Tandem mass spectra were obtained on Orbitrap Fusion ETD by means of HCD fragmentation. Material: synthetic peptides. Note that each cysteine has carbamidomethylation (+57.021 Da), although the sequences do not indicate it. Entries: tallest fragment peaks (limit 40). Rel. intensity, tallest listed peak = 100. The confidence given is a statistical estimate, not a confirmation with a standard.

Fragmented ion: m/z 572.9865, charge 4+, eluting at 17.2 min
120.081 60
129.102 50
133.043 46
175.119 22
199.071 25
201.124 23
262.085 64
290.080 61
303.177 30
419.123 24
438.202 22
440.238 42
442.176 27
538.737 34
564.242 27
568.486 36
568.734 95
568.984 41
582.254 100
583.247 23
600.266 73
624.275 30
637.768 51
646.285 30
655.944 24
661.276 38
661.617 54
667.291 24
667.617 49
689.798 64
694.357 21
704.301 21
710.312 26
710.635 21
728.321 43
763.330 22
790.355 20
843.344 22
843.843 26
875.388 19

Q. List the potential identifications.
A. EECGKCFSQSSNFQCHQR 99%

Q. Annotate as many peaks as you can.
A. y1 (175.12) | y2 (303.18) | y3 (440.24) | y4 (600.27) | y5 (728.32) | y6 (875.39) | y6 2+ (438.20) | y8 2+ (538.74) | y9 2+ (582.25) | y10 2+ (646.29) | y11 2+ (689.80) | y12 2+ (763.33) | y13 2+ (843.34) | y15 3+ (624.28) | b3 (419.12) | y4-NH3 (583.25) | y10-NH3 2+ (637.77) | precursor-H2O 4+ (568.49) | precursor-NH3 4+ (568.73) | EC-CO internal (262.09) | EC internal (290.08) | imm. F (120.08) | imm. C(cam) (133.04) | precursor-NH3 4+ M+1 (568.98) | y13 2+ M+1 (843.84)

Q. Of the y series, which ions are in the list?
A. y1, y2, y3, y4, y5, y6, y8, y9, y10, y11, y12, y13 and y15.

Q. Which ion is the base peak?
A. The identity of the m/z 582.254 peak is y9 2+: the last 9 residues (SSNFQCHQR), charge 2+.